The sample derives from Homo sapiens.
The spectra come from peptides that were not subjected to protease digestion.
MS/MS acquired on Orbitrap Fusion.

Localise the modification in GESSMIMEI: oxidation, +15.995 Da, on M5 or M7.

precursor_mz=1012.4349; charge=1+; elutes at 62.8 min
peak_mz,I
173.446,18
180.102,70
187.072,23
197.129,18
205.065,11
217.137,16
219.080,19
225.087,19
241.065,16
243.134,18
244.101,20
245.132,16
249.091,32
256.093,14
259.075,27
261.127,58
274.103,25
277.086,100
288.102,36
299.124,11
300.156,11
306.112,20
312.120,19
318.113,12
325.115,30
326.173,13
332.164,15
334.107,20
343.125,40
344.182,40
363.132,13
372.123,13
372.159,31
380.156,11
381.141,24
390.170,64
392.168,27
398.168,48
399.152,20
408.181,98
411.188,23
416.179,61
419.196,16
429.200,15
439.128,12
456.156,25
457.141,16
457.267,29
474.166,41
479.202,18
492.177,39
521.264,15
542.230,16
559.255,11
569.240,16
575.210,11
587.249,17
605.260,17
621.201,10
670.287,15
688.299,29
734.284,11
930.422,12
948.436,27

The modified site is M7, giving GESSMIM(ox)EI. For y3 at 408.181, b5 at 492.177 and b6 at 605.260, M7 gives a match and placement on M5 gives none.

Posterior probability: 99%
Ion assignments: 187.072 is b2, 243.134 is y2-H2O, 274.103 is b3, 343.125 is b4-H2O, 344.182 is y3-CH4SO, 390.170 is y3-H2O, 408.181 is y3, 457.267 is y4-CH4SO, 474.166 is b5-H2O, 492.177 is b5, 521.264 is y4, 587.249 is b6-H2O, 605.260 is b6, 688.299 is b7-CH4SO, 734.284 is b7-H2O, 948.436 is precursor-CH4SO